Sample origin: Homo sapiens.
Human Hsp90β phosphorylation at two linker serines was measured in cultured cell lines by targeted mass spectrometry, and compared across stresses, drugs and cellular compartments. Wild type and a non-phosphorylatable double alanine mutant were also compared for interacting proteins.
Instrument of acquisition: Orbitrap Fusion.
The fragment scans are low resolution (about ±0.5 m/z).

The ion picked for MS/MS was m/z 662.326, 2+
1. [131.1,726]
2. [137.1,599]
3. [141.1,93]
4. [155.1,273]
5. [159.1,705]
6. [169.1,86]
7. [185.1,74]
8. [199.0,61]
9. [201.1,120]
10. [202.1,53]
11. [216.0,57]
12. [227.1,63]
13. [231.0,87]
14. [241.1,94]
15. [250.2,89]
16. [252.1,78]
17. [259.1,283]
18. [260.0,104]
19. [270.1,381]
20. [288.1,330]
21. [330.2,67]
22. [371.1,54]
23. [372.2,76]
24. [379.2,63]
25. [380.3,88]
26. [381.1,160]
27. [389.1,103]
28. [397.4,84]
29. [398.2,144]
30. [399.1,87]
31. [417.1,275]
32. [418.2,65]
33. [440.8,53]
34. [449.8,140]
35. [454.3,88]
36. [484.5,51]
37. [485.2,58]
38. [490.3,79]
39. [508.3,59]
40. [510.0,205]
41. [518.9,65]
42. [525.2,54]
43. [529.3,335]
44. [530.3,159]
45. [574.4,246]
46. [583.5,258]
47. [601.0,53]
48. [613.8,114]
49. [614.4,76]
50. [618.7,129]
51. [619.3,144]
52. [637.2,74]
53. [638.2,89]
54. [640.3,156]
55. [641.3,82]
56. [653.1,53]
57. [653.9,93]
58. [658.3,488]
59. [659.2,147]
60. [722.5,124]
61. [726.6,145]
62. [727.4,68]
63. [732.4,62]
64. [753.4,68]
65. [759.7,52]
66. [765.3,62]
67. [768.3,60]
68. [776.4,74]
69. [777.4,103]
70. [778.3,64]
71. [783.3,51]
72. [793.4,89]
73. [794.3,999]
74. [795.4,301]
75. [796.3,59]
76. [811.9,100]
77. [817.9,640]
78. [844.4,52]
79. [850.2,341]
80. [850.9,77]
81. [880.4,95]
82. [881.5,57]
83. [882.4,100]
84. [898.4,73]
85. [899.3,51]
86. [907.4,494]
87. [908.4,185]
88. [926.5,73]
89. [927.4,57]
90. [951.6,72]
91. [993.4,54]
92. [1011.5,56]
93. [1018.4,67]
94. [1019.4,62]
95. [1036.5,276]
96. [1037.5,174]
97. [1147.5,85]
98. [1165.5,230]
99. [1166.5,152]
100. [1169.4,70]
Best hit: SAEELK[+8.0142]EMQDK[+8.0142]
Confidence: high
Modified residues: a heavy SILAC label on K6 and a heavy SILAC label on K11 | Theoretical neutral mass: 1322.6359 Da | Explained intensity: 54% | Bond coverage: 9 of 10
Peak identities: y1 155.1; y2 270.1; y3 398.2; y4 529.3; y5 658.3; y6 794.3; y7 907.4; y7++ 454.3; y8 1036.5; y9 1165.5; y9++ 583.5; b2 159.1; b3 288.1; b4 417.1; b8 926.5; b10 1169.4; y1-H2O 137.1; y2-H2O 252.1; y3-H2O 380.3; y3-NH3 381.1; y5-H2O 640.3; y6-H2O 776.4; y8-H2O 1018.4; y9-H2O 1147.5; b2-H2O 141.1; a2 131.1; a8 898.4; b7-H2O or y6-NH3 777.4; b4 13C 418.2; y5 13C 659.2; y8 13C 1037.5; y9 13C 1166.5